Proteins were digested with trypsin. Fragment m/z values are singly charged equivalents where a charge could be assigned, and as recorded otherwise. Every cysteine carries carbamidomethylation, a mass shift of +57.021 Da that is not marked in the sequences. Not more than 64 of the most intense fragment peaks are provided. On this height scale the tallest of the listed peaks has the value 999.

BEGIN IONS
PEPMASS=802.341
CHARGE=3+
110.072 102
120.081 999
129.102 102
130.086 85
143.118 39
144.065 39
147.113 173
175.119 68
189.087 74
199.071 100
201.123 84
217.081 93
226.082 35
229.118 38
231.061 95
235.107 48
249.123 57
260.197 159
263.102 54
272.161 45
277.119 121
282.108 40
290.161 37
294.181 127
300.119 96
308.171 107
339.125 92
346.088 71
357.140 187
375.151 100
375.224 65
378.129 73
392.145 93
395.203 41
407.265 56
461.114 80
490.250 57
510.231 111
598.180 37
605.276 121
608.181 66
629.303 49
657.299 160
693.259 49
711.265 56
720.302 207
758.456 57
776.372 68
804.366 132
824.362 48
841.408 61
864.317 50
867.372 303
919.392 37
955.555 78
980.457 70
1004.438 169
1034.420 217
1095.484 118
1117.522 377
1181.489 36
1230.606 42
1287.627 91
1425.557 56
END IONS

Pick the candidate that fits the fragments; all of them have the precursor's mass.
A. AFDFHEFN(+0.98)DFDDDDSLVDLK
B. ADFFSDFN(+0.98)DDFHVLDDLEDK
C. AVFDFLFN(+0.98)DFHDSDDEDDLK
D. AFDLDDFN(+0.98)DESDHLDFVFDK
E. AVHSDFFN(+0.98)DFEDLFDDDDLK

E (AVHSDFFN(+0.98)DFEDLFDDDDLK).

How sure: very high
Fragment annotation:
120.081 imm. F
867.372 y7+
1034.420 b9+
720.302 y6+
147.113 y1+
657.299 b6+
260.197 y2+
804.366 b7+
605.276 y5+
277.119 int FE
1095.484 y9+
510.231 b5+
308.171 b3+
129.102 y1-H2O+
110.072 imm. H
231.061 int N(+0.98)D
392.145 int DFE
130.086 y1-NH3+
201.123 int DL-CO
461.114 int DDDD
378.129 int FN(+0.98)D
346.088 int DDD
980.457 y8+
776.372 a7+
375.224 y3+
490.250 y4+
249.123 int FE-CO
1425.557 b12+
263.102 int DF
629.303 a6+
235.107 int DF-CO
395.203 b4+
143.118 a2+
229.118 int DL
290.161 b3-H2O+
919.392 b8+
1181.489 b10+